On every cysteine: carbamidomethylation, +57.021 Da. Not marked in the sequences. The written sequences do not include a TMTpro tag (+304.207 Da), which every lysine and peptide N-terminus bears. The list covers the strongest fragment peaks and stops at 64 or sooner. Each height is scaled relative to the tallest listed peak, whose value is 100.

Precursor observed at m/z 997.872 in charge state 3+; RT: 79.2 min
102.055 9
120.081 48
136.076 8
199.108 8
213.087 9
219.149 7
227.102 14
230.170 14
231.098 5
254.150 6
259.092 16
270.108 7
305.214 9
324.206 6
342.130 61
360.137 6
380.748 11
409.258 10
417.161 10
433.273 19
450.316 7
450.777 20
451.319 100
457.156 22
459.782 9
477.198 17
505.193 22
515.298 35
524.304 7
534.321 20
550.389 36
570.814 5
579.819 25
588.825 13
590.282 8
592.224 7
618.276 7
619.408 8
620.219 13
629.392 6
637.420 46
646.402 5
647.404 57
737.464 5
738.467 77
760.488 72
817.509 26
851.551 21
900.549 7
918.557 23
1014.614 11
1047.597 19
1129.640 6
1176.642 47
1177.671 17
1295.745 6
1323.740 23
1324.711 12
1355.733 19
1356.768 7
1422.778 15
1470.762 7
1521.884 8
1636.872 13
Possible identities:
#1 QTLLGTEEFVVDPEDYITSVK, 99%
Modified residues: only the fixed ones; Intensity explained: 74%; Bond coverage: 18 of 20; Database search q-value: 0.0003; Measured neutral mass: 2990.594 Da; Residues whose order the peaks leave open: F9-V10, P13-E14
Peak labels: [(102.055, "imm E"), (120.081, "imm F"), (136.076, "imm Y"), (199.108, "int PE-28"), (213.087, "int DP"), (227.102, "int PE"), (231.098, "int TE"), (259.092, "int EE"), (305.214, "tag ion"), (342.130, "int DPE"), (360.137, "int TEE"), (417.161, "int GTEE"), (433.273, "b1"), (451.319, "y1"), (457.156, "int DPED"), (505.193, "int PEDY"), (534.321, "b2"), (550.389, "y2"), (618.276, "int PEDYI"), (619.408, "a3"), (629.392, "b3-18"), (637.420, "y3"), (647.404, "b3"), (738.467, "y4"), (760.488, "b4"), (817.509, "b5"), (851.551, "y5"), (900.549, "b6-18"), (918.557, "b6"), (1014.614, "y6"), (1047.597, "b7"), (1129.640, "y7"), (1176.642, "b8"), (1355.733, "y9"), (1422.778, "b10"), (1470.762, "y10"), (1636.872, "b12")]

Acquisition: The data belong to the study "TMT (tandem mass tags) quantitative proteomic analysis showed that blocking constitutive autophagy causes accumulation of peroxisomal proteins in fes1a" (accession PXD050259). The sample under study is from Arabidopsis thaliana. Sample conditions: material: seedlings; medium: MS solid medium. Protease for the digest: trypsin. Fragmentation: HCD; instrument: Q Exactive HF.